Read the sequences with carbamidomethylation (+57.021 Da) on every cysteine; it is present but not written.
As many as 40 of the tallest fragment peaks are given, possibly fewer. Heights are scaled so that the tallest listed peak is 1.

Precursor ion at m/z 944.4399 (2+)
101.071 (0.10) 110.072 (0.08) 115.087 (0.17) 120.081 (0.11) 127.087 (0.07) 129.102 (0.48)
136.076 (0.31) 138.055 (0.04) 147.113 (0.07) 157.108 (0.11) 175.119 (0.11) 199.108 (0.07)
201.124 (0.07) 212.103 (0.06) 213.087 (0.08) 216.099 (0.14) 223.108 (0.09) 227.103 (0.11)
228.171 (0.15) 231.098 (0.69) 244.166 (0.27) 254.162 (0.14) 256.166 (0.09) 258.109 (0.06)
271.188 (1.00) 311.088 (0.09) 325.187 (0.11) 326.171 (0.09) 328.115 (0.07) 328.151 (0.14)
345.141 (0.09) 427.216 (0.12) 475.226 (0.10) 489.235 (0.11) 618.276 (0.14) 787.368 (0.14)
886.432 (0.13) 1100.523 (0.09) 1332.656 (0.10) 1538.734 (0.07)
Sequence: TPEVTCVVVDVSQENPD [confident]
Calculated mass: 1886.8568 Da | Mass error: +4.5 ppm | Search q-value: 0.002 | Neutral mass: 1886.865 Da | Residues whose order the peaks leave open: T1-P2, T5-V7, V9-D10, V11-E14, P16-D17
Assigned peaks: 101.07: Imm-Q; 199.11: b2; 213.09: y2-H2O; 231.10: y2; 326.17: internal-PEV; 328.12: y3-NH3; 328.15: b3; 345.14: y3; 427.22: b4; 787.37: b7; 886.43: b8; 1100.52: b10

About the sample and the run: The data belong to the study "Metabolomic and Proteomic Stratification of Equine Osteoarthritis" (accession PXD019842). Taxon: Equus caballus. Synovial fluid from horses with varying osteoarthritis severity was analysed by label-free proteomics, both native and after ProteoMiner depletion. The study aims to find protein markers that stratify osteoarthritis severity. Experimental condition: material: synovial fluid; extract: native (no depletion). Digestion: trypsin. The mass spectrometer was Q Exactive.